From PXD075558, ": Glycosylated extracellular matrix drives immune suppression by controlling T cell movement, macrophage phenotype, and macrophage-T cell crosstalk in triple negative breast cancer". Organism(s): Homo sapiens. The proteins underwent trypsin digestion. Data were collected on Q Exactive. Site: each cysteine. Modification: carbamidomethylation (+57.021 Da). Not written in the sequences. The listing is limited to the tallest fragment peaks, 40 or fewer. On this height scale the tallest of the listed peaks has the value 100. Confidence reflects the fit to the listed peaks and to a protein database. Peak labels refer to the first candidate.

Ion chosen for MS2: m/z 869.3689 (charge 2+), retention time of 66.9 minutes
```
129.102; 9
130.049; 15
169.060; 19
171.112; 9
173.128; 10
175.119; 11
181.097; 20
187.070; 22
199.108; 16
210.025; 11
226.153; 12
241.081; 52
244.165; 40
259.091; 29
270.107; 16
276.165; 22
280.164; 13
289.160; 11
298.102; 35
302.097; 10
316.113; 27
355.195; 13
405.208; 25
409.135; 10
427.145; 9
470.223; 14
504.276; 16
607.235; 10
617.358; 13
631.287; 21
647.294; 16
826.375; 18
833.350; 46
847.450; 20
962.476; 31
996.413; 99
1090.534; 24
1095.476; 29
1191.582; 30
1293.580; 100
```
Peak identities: {"y1-18": 129.102, "b2-18": 169.060, "int. PT-28": 171.112, "int. PT-18": 181.097, "b2": 187.070, "int. PT": 199.108, "y2-18": 226.153, "int. EE-18": 241.081, "y2": 244.165, "int. EE": 259.091, "b3-18": 298.102, "b3": 316.113, "y3-18": 355.195, "b4-18": 427.145, "y5": 631.287, "y11(2+)": 647.294, "y7": 833.350, "y8": 996.413, "y9": 1095.476, "y11": 1293.580}
Putative IDs:
* EGEEPTVYSDEEEPK (99%)
PTMs: none; Theoretical neutral mass: 1736.7265 Da; Matched intensity: 65%; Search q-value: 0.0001; Precursor neutral mass: 1736.723 Da; Order not fixed by the main ion series: E1-G2, P5-T6, S9-D10, P14-K15